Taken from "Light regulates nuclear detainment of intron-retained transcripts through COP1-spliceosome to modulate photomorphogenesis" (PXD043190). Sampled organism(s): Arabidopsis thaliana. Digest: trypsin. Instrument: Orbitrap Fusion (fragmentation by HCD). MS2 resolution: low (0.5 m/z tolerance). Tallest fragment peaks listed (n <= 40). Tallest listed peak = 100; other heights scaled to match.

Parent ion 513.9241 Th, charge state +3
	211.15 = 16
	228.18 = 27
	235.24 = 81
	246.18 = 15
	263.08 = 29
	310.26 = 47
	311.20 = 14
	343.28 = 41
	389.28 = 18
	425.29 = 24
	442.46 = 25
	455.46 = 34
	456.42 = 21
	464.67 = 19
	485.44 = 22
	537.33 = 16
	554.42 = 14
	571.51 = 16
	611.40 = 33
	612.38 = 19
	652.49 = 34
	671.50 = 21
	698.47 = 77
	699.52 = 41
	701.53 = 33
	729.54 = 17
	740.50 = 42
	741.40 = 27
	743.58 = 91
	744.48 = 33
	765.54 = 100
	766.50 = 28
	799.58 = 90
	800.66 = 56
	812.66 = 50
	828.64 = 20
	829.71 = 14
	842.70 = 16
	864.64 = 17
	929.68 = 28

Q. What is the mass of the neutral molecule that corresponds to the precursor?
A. 1538.750 Da, from (m/z − 1.00728) × 3.

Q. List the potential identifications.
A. KLTLDGDVSGEDYK
Confidence: firm, 99%
Could also be: none close

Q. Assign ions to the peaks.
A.
- 743.58: b(7)
- 698.47: y(6)
- 310.26: y(2)
- 699.52: y(6) 13C
- 343.28: b(3)
- 611.40: y(5)
- 744.48: b(7) 13C
- 929.68: b(9)
- 425.29: y(3)
- 485.44: y(9)²⁺
- 571.51: b(5)
- 537.33: y(4)-NH3
- 842.70: b(8)
- 554.42: y(4) or b(5)-NH3

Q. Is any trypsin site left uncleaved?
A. Count: 1. Location: after K1.

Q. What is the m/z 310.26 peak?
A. Peak at m/z 310.26, assigned y(2): the last 2 residues (YK), charge 1+.